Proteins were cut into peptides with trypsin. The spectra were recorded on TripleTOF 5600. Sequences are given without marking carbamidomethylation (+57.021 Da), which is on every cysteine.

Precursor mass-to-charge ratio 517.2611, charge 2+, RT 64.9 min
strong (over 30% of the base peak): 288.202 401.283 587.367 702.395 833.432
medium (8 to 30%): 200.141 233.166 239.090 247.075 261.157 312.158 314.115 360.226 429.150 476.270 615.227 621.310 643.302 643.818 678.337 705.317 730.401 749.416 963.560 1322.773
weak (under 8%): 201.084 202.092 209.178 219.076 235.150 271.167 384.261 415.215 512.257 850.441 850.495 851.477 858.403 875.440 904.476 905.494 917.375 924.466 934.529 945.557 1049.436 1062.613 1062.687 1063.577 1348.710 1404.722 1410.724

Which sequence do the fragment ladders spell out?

The precursor m/z of 517.2611 at charge 2+ translates to a neutral mass of 1032.508 Da.

y ions: C-terminus first, starting mass water plus a proton (19.018):
y2 288.202: +269.184 = a gap consistent with L/I + R
y3 401.283: +113.081 = L/I
y4 587.367: +186.084 = W
y5 702.395: +115.028 = D
y6 833.432: +131.037 = M
y7 904.476: +71.044 = A
Going from the last y ion to the whole peptide (MH+): 129.04 = E

Partial sequence: EAMDWL[gap 269.184]. Leu and Ile weigh the same, so both are written L.

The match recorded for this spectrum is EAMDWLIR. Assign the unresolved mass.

269.184 Da is IR, whose residues add up to 269.185.
Whole peptide: calculated 1032.506 Da, measured 1032.508.

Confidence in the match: 99%
Peaks accounted for:
| m/z | ion |
|---|---|
| 201.084 | b(2) |
| 247.075 | int. MD |
| 288.202 | y(2) |
| 314.115 | b(3)-H2O |
| 384.261 | y(3)-NH3 |
| 401.283 | y(3) |
| 429.150 | b(4)-H2O |
| 587.367 | y(4) |
| 615.227 | b(5)-H2O |
| 702.395 | y(5) |
| 833.432 | y(6) |
| 904.476 | y(7) |